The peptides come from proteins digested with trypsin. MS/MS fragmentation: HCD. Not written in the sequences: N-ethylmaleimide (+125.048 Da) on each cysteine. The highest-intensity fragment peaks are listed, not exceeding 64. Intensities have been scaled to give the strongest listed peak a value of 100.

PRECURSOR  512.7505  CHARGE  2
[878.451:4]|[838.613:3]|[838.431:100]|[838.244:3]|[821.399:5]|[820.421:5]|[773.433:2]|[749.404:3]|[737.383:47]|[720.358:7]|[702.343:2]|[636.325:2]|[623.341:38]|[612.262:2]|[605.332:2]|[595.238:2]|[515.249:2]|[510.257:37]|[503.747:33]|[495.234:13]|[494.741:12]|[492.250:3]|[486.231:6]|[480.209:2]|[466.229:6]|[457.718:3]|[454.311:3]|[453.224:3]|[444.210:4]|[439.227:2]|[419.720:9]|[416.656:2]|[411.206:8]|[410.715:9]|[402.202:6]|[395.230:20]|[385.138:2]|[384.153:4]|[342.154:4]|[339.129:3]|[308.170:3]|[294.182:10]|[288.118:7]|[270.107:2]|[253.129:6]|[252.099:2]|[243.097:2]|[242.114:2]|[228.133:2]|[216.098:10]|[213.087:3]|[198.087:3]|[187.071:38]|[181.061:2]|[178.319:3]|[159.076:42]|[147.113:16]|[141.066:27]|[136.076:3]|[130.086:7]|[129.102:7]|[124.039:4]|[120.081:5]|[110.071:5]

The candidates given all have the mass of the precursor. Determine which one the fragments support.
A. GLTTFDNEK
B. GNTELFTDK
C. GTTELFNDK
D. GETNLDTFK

D
Match counts for b and y ions: 1 for A, 4 for B, 3 for C and 11 for D.

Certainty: confident, 99%
Fragment annotation: 120.081 F immonium; 129.102 y1-H2O; 130.086 y1-NH3; 147.113 y1; 159.076 a2; 187.071 b2; 198.087 int. TN-H2O; 216.098 int. TN; 228.133 int. NL; 270.107 b3-H2O; 288.118 b3; 294.182 y2; 384.153 b4-H2O; 385.138 b4-NH3; 395.230 y3; 410.715 y7-H2O 2+; 411.206 y7-NH3 2+; 419.720 y7 2+; 444.210 int. TNLD; 492.250 y4-H2O; 503.747 precursor-H2O 2+; 510.257 y4; 515.249 b5; 605.332 y5-H2O; 612.262 b6-H2O; 623.341 y5; 720.358 y6-NH3; 737.383 y6; 820.421 y7-H2O; 821.399 y7-NH3; 838.431 y7